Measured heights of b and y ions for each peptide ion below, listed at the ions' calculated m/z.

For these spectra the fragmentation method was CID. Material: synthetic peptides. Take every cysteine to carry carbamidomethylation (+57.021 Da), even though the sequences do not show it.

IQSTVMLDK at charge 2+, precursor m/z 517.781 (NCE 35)
ion 147.113: 1 y1
ion 242.150: 28 b2
ion 262.140: 2 y2
ion 303.170: 1 y5^2
ion 329.182: 4 b3
ion 375.224: 2 y3
ion 397.210: 1 y7^2
ion 430.230: 2 b4
ion 461.239: 7 y8^2
ion 506.264: 6 y4
ion 529.298: 1 b5
ion 605.333: 3 y5
ion 660.339: 1 b6
ion 706.380: 8 y6
ion 773.423: 4 b7
ion 793.412: 100 y7
ion 888.450: 6 b8
ion 921.471: 4 y8

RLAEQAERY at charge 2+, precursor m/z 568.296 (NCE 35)
ion 182.081: 3 y1
ion 270.192: 3 b2
ion 299.669: 1 b5^2
ion 335.188: 1 b6^2
ion 338.182: 40 y2
ion 341.230: 7 b3
ion 467.225: 3 y3
ion 470.272: 44 b4
ion 477.759: 100 b8^2
ion 490.246: 1 y8^2
ion 538.262: 19 y4
ion 598.331: 16 b5
ion 666.321: 29 y5
ion 669.368: 20 b6
ion 795.363: 4 y6
ion 798.410: 65 b7
ion 866.400: 14 y7
ion 979.484: 17 y8

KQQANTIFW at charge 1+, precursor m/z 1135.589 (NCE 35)
ion 385.219: 2 b3
ion 456.257: 4 b4
ion 465.250: 2 y3
ion 566.297: 1 y4
ion 570.299: 7 b5
ion 671.347: 12 b6
ion 680.340: 1 y5
ion 751.377: 1 y6
ion 784.431: 71 b7
ion 879.436: 5 y7
ion 931.500: 100 b8
ion 1007.495: 3 y8

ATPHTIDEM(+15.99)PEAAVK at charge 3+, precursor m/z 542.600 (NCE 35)
ion 173.092: 6 b2
ion 204.106: 1 b4^2
ion 246.181: 1 y2
ion 254.629: 1 b5^2
ion 259.153: 2 y5^2
ion 270.145: 1 b3
ion 307.679: 13 y6^2
ion 311.171: 4 b6^2
ion 317.218: 1 y3
ion 381.197: 10 y7^2
ion 388.255: 3 y4
ion 407.204: 1 b4
ion 433.206: 4 b8^2
ion 445.718: 8 y8^2
ion 503.232: 9 y9^2
ion 506.724: 52 b9^2
ion 508.251: 4 b5
ion 517.298: 3 y5
ion 555.250: 1 b10^2
ion 559.774: 1 y10^2
ion 610.297: 1 y11^2
ion 614.351: 66 y6
ion 619.772: 2 b11^2
ion 621.336: 4 b6
ion 655.290: 1 b12^2
ion 678.827: 1 y12^2
ion 690.809: 4 b13^2
ion 727.353: 100 y13^2
ion 736.362: 9 b7
ion 740.343: 6 b14^2
ion 761.386: 5 y7
ion 777.877: 1 y14^2
ion 865.405: 5 b8
ion 890.429: 1 y8
ion 1005.456: 1 y9
ion 1012.440: 5 b9
ion 1118.540: 1 y10
ion 1219.588: 1 y11

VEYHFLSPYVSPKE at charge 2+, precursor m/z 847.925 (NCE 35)
ion 276.155: 9 y2
ion 373.208: 31 y3
ion 392.182: 1 b3
ion 410.216: 1 y7^2
ion 460.240: 45 y4
ion 487.243: 1 b8^2
ion 529.241: 20 b4
ion 559.309: 10 y5
ion 568.774: 1 b9^2
ion 583.808: 1 y10^2
ion 618.308: 1 b10^2
ion 652.338: 47 y11^2
ion 661.824: 1 b11^2
ion 676.309: 49 b5
ion 710.351: 2 b12^2
ion 722.372: 3 y6
ion 733.869: 100 y12^2
ion 774.398: 8 b13^2
ion 789.393: 66 b6
ion 798.391: 8 y13^2
ion 819.425: 65 y7
ion 876.425: 43 b7
ion 906.457: 87 y8
ion 973.478: 1 b8
ion 1019.541: 91 y9
ion 1136.541: 16 b9
ion 1166.609: 93 y10
ion 1235.609: 71 b10
ion 1303.668: 12 y11
ion 1322.642: 40 b11
ion 1419.694: 1 b12
ion 1466.731: 5 y12
ion 1547.789: 1 b13

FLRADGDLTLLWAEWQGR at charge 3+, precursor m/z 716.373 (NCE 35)
ion 209.134: 1 b3^2
ion 232.140: 22 y2
ion 261.160: 1 b2
ion 302.166: 1 b5^2
ion 338.164: 1 y5^2
ion 360.199: 22 y3
ion 388.190: 1 b7^2
ion 417.261: 5 b3
ion 466.722: 19 y7^2
ion 488.298: 2 b4
ion 495.256: 6 b9^2
ion 523.264: 11 y8^2
ion 546.278: 64 y4
ion 551.798: 20 b10^2
ion 579.806: 4 y9^2
ion 603.325: 6 b5
ion 608.340: 53 b11^2
ion 630.330: 4 y10^2
ion 660.346: 4 b6
ion 675.321: 63 y5
ion 701.380: 70 b12^2
ion 736.898: 39 b13^2
ion 746.358: 67 y6
ion 775.373: 3 b7
ion 801.420: 64 b14^2
ion 830.410: 2 y14^2
ion 865.928: 6 y15^2
ion 888.457: 6 b8
ion 894.459: 39 b15^2
ion 932.437: 73 y7
ion 943.979: 2 y16^2
ion 958.489: 100 b16^2
ion 986.999: 26 b17^2
ion 989.505: 12 b9
ion 1000.521: 5 y17^2
ion 1045.521: 14 y8
ion 1102.589: 21 b10
ion 1158.605: 2 y9
ion 1215.673: 15 b11
ion 1259.653: 1 y10
ion 1372.737: 1 y11
ion 1401.753: 1 b12
ion 1472.790: 1 b13
ion 1601.832: 1 b14
ion 1659.812: 1 y14
ion 1730.850: 1 y15

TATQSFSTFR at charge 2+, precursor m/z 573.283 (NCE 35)
ion 173.092: 4 b2
ion 175.119: 2 y1
ion 274.140: 5 b3
ion 322.187: 8 y2
ion 329.171: 1 y5^2
ion 402.198: 6 b4
ion 423.235: 10 y3
ion 436.717: 2 y7^2
ion 487.241: 100 y8^2
ion 489.230: 8 b5
ion 510.267: 29 y4
ion 522.759: 3 y9^2
ion 636.299: 6 b6
ion 657.336: 27 y5
ion 723.331: 2 b7
ion 744.367: 47 y6
ion 824.378: 2 b8
ion 872.426: 20 y7
ion 971.447: 2 b9
ion 973.474: 21 y8
ion 1044.511: 1 y9

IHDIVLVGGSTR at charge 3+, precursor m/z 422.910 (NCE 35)
ion 175.119: 2 y1
ion 182.103: 1 y3^2
ion 183.592: 1 b3^2
ion 210.614: 1 y4^2
ion 239.124: 8 y5^2
ion 240.134: 1 b4^2
ion 251.150: 1 b2
ion 276.167: 3 y2
ion 288.659: 37 y6^2
ion 289.668: 2 b5^2
ion 345.201: 7 y7^2
ion 346.211: 15 b6^2
ion 363.199: 5 y3
ion 366.177: 1 b3
ion 394.735: 1 y8^2
ion 395.745: 77 b7^2
ion 420.220: 1 y4
ion 424.255: 1 b8^2
ion 451.277: 1 y9^2
ion 452.766: 5 b9^2
ion 477.242: 100 y5
ion 479.261: 3 b4
ion 496.282: 2 b10^2
ion 508.790: 1 y10^2
ion 546.806: 1 b11^2
ion 576.310: 10 y6
ion 577.320: 4 y11^2
ion 578.330: 11 b5
ion 689.394: 1 y7
ion 691.414: 40 b6
ion 788.462: 1 y8
ion 790.482: 7 b7
ion 847.504: 1 b8